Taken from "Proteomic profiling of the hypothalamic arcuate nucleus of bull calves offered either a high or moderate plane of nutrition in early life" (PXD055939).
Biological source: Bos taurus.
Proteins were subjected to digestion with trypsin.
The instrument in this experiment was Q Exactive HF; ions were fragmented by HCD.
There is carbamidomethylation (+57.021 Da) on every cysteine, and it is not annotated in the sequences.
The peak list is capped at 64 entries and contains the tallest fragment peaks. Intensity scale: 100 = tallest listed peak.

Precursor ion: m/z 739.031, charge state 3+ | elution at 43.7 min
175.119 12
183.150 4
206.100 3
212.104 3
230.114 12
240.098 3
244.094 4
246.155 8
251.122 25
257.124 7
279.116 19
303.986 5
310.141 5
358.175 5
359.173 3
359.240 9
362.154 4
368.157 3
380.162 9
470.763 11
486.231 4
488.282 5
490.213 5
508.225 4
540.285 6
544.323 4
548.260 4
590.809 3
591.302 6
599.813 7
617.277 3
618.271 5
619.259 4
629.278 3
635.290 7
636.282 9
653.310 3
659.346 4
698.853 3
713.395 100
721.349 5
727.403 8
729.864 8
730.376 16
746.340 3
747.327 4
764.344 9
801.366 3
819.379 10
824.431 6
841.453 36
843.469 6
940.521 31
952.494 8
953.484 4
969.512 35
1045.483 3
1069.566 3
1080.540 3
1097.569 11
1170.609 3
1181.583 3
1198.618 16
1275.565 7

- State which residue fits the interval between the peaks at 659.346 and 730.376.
  The distance between the peaks is 71.030, which fits the residue mass of alanine (A), 71.037.

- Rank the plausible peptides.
  1. HAGPGQSPSPETEPLADQQLR [very high]

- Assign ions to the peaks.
  175.119 is y1, 212.104 is internal GPG, 470.763 is y8 2+, 544.323 is y4, 548.260 is b6, 617.277 is b7-H2O, 618.271 is b7-NH3, 629.278 is b13-H2O 2+, 635.290 is b7, 659.346 is y5, 698.853 is y12 2+, 730.376 is y6, 801.366 is b9-H2O, 819.379 is b9, 843.469 is y7, 940.521 is y8, 1045.483 is b11, 1069.566 is y9, 1170.609 is y10, 1275.565 is b13

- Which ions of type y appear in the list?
  y1, y4, y5, y6, y7, y8, y9, y10 and y12.